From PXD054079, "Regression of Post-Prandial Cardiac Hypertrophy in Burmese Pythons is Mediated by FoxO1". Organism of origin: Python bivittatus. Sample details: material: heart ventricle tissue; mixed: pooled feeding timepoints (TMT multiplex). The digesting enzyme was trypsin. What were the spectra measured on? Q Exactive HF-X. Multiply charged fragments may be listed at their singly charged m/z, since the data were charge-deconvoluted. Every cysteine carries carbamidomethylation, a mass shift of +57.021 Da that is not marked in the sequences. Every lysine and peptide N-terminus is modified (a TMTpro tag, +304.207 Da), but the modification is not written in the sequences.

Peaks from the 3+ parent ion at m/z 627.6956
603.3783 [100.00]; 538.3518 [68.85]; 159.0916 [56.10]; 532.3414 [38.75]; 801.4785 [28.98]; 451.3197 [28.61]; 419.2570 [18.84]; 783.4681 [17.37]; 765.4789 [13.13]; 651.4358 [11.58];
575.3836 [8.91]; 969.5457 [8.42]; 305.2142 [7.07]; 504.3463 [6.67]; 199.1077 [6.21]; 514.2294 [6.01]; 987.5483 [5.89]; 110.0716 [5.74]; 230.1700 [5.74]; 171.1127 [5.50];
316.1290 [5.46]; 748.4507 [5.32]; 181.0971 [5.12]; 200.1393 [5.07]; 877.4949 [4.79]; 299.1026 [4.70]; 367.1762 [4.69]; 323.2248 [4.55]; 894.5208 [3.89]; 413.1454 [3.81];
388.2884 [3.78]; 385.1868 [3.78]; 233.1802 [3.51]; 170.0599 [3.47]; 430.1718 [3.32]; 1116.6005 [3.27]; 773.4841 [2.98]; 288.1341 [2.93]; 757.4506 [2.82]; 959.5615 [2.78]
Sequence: NLAPTWENLSK
Certainty: 99%
Alternative assignments: none
PTMs: only the fixed ones
Monoisotopic mass: 1880.0653 Da
Error: -0.2 ppm
Backbone bonds with an ion: 9 of 10
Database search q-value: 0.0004
From protein: Thioredoxin domain-containing protein 5 (TXNDC5, A0A9F2NA18)
Residues: 339-349
Taxon: Python bivittatus
Annotation:
- 159.09: imm(W)
- 171.11: int PT-CO
- 181.10: int PT-H2O
- 199.11: int PT
- 288.13: int TW
- 305.21: cleaved tag
- 316.13: int WE
- 367.18: int PTW-H2O
- 385.19: int PTW
- 419.26: b(1)
- 430.17: int WEN
- 451.32: y(1)
- 504.35: a(2)
- 514.23: int PTWE
- 532.34: b(2)
- 538.35: y(2)
- 575.38: a(3)
- 603.38: b(3)
- 651.44: y(3)
- 748.45: y(4)-NH3
- 765.48: y(4)
- 773.48: a(5)
- 783.47: b(5)-H2O
- 801.48: b(5)
- 877.49: y(5)-NH3
- 894.52: y(5)
- 969.55: b(6)-H2O
- 1116.60: b(7)